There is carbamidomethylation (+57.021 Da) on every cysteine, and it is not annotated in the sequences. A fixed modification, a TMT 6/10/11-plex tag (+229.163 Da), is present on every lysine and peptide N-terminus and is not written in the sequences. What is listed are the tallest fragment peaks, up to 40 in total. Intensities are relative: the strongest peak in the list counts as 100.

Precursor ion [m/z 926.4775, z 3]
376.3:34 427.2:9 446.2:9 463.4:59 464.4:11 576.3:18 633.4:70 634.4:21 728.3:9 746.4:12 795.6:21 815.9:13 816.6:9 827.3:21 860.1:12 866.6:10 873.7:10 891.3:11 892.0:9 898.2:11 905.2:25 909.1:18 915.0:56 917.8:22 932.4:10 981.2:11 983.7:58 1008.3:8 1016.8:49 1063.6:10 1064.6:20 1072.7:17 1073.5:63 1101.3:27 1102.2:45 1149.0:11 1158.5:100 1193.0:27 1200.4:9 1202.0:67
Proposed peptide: ESPGQVGVSETENSSQDALGLSK
Confidence: 90%
Monoisotopic mass: 2776.4132 Da
Precursor mass error: -0.9 ppm
Explained intensity: 64%
Cleavages seen: 12 of 22
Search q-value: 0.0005
Protein match: Liprin-alpha 1 (Ppfia1, B8QI33)
Stretches of unproven order: E1-S2, P3-Q5, G7-V8, S9-S14, S15-Q16
Identified fragments:
376.3 34 y_1
427.2 9 ?
446.2 9 b_2
463.4 59 y_2
464.4 11 y_2 iso1
576.3 18 y_3
633.4 70 y_4
634.4 21 y_4 iso1
728.3 9 b_5
746.4 12 y_5
795.6 21 ?
815.9 13 b_14^2+
816.6 9 ?
827.3 21 b_6
860.1 12 ?
866.6 10 ?
873.7 10 ?
891.3 11 ?
892.0 9 ?
898.2 11 y_15^2+
905.2 25 ?
909.1 18 ?
915.0 56 ?
917.8 22 ?
932.4 10 y_7
981.2 11 b_17^2+
983.7 58 b_8
1008.3 8 ?
1016.8 49 b_18^2+
1063.6 10 ?
1064.6 20 ?
1072.7 17 ?
1073.5 63 b_19^2+
1101.3 27 ?
1102.2 45 ?
1149.0 11 b_21-H2O^2+
1158.5 100 b_21^2+
1193.0 27 ?
1200.4 9 ?
1202.0 67 b_22^2+

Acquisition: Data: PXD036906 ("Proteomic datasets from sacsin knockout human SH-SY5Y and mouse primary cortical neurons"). Organism: Mus musculus. Peptides were generated by digestion with trypsin. Tandem mass spectra were obtained by CID. Low-resolution MS/MS; allow 0.5 m/z on fragment masses.